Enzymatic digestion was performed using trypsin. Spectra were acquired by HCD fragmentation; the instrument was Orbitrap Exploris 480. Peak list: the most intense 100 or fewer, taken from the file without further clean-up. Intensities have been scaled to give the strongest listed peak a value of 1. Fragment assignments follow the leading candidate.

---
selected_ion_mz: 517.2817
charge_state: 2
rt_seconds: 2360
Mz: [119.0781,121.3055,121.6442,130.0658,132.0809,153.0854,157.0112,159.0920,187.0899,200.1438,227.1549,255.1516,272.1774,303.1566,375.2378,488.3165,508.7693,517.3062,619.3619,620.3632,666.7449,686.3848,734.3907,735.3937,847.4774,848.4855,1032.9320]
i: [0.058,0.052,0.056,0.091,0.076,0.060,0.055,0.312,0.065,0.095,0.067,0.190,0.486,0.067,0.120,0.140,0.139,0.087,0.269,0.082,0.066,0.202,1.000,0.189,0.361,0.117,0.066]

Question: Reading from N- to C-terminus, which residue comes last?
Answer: Arginine [R].

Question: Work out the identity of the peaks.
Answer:
159.0920: W immonium
272.1774: a2
375.2378: y3
488.3165: y4
508.7693: parent-NH3^2
619.3619: y5
620.3632: y5+i
734.3907: y6
735.3937: y6+i
847.4774: y7
848.4855: y7+i

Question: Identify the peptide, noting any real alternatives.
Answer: {"WLDMLLSR": "99%"}

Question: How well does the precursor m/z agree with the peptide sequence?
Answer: Computed m/z 517.2786, giving +6.0 ppm error.

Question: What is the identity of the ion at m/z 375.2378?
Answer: m/z 375.2378 is assigned as y3, that is, the last 3 residues (LSR), charge 1+.